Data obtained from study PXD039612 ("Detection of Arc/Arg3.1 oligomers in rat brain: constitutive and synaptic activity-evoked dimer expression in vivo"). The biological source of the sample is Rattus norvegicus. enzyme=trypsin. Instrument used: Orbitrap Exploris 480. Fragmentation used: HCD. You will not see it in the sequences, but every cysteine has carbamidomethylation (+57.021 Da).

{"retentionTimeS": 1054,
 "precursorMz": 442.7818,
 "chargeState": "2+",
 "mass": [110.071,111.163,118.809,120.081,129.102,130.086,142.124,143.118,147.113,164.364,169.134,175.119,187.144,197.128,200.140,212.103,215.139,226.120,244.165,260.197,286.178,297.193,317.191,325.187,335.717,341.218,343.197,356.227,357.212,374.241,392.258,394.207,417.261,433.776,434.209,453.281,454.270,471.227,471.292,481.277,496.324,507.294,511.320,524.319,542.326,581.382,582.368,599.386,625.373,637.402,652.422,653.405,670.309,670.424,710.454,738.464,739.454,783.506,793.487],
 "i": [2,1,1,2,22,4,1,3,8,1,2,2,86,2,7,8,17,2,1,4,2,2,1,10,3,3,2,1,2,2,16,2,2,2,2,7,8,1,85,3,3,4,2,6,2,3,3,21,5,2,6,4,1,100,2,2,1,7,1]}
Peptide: TLAKPNLK
Certainty: very high, 99%
Modifications: none; Precursor mass error: -0.1 ppm; Explained intensity: 87%; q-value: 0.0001; Protein's organism: Rattus norvegicus; Observed mass: 883.549 Da; Stretches of unproven order: none
Peak assignments:
670.42: y(6)
187.14: a(2)
471.29: y(4)
129.10: y(1)-H2O
599.39: y(5)
215.14: b(2)
392.26: y(7)(2+)
325.19: PNL internal
454.27: y(4)-NH3
212.10: PN internal
147.11: y(1)
200.14: AK internal
453.28: y(4)-H2O
783.51: y(7)
625.37: b(6)
653.41: y(6)-NH3
260.20: y(2)
130.09: y(1)-NH3
582.37: y(5)-NH3
335.72: y(6)(2+)
374.24: y(3)
433.78: prec-H2O(2+)
286.18: b(3)
297.19: AKP internal
511.32: b(5)
357.21: y(3)-NH3
197.13: b(2)-H2O
356.23: y(3)-H2O